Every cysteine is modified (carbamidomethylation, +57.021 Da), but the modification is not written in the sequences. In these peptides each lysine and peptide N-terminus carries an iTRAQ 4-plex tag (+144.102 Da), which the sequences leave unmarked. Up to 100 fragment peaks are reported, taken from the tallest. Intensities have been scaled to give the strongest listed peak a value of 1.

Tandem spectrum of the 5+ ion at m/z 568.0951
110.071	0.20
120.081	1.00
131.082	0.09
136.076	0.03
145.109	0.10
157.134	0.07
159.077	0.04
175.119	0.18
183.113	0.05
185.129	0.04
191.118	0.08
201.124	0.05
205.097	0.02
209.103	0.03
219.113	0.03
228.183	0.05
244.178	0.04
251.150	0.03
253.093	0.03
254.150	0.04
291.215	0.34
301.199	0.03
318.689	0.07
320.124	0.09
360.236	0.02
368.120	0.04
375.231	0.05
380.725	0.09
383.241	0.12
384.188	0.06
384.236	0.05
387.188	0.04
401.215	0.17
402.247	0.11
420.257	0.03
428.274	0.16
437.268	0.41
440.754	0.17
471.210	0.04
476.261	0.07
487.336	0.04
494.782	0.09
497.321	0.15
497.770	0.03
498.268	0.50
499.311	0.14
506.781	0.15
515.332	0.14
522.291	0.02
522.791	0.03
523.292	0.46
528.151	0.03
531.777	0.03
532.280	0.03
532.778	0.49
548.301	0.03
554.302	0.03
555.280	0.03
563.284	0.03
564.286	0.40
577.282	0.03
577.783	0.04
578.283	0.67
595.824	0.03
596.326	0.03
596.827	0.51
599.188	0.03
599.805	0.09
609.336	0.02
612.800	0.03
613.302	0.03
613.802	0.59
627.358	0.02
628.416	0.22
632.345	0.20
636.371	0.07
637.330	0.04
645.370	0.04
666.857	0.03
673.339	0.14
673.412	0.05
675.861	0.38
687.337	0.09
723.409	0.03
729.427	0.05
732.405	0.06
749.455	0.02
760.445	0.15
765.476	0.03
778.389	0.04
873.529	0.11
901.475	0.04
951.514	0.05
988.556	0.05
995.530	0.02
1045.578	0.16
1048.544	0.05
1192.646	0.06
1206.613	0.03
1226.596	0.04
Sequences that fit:
* VASILHDDCAFLSAFGDLSKPER (prob. 0.99)
Modifications: only the fixed ones | Chemical formula: C120[13C]6H198N32[15N]2O38S | Monoisotopic mass: 2835.4469 Da | Mass error: -2.7 ppm | Explained intensity: 70% | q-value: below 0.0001 | Protein: Endoplasmic reticulum resident protein 44 (Erp44, Q9D1Q6) | Location: 181-203 | Neutral mass: 2835.439 Da | Order taken from the database: A2-S3, P21-E22
Assigned peaks: immonium H (110.071), immonium F (120.081), AS-CO internal (131.082), tag ion (145.109), AS internal (159.077), y1 (175.119), SI-H2O internal (183.113), AF-CO internal (191.118), SI internal (201.124), FG internal (205.097), AF internal (219.113), b1 (244.178), LH internal (251.150), HD internal (253.093), y5³⁺ (254.150), FGD internal (320.124), SK internal (360.236), HDD internal (368.120), y5²⁺ (380.725), b6²⁺ (383.241), y3-NH3 (384.188), b3-H2O (384.236), y3 (401.215), b3 (402.247), y6²⁺ (437.268), b7²⁺ (440.754), a4 (487.336), y7²⁺ (494.782), b4-H2O (497.321), b8²⁺ (498.268), b4 (515.332), y8²⁺ (523.292), HDDC internal (528.151), b9²⁺ (578.283), y9²⁺ (596.827), b10²⁺ (613.802), b5 (628.416), y10²⁺ (632.345), y11-H2O²⁺ (666.857), y4 (673.412), y11²⁺ (675.861), b11²⁺ (687.337), y12²⁺ (732.405), y5 (760.445), b6 (765.476), b13-H2O²⁺ (778.389), y6 (873.529), y7 (988.556), b8 (995.530), y8 (1045.578), y9 (1192.646), b10 (1226.596)

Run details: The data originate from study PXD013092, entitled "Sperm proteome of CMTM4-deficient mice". Sample species: Mus musculus. Sample details: material: sperm; itraq mix: Cmtm4 knockout and wild type. Protein cleavage by trypsin. Acquisition instrument: Q Exactive.